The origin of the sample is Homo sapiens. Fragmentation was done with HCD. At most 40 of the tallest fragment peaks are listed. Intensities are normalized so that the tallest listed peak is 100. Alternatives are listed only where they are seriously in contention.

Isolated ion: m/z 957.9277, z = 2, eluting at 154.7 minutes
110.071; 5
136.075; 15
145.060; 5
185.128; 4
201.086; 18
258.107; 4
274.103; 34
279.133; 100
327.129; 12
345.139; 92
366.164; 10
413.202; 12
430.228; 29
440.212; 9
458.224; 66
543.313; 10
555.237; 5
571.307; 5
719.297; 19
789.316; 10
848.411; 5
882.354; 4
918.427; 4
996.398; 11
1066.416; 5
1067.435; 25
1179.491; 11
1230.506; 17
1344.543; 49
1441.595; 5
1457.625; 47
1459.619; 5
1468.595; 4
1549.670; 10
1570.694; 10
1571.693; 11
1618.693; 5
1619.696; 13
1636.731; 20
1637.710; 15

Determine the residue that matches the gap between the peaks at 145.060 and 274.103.
For a gap of 129.043, the match is glutamate (E), with residue mass 129.043.

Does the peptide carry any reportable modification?
None.

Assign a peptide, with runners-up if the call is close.
SGEAIINYANYHDTSPY
Match confidence: firm

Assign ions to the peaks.
y2: 279.13
b4: 345.14
b5: 458.22
y11: 1344.54
y12: 1457.63
b3: 274.10
a5: 430.23
y9: 1067.44
b15: 1636.73
y6: 719.30
internal EA: 201.09
y10: 1230.51
imm Y: 136.08
b15-17: 1619.70
b4-18: 327.13
y8: 996.40
y3: 366.16
a6: 543.31
b5-18: 440.21
b2: 145.06
b8: 848.41
b15-18: 1618.69
imm H: 110.07
b6: 571.31
internal GEA: 258.11
internal AI: 185.13
y7: 882.35

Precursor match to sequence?
With a calculated m/z of 957.9289, the error comes to -1.2 ppm.

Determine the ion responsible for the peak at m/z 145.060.
Ion: b2. m/z: 145.060. Corresponds to the first 2 residues (SG), charge 1+.

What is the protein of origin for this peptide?
Adhesion G protein-coupled receptor L2 (ADGRL2, O95490), residues 240 to 256.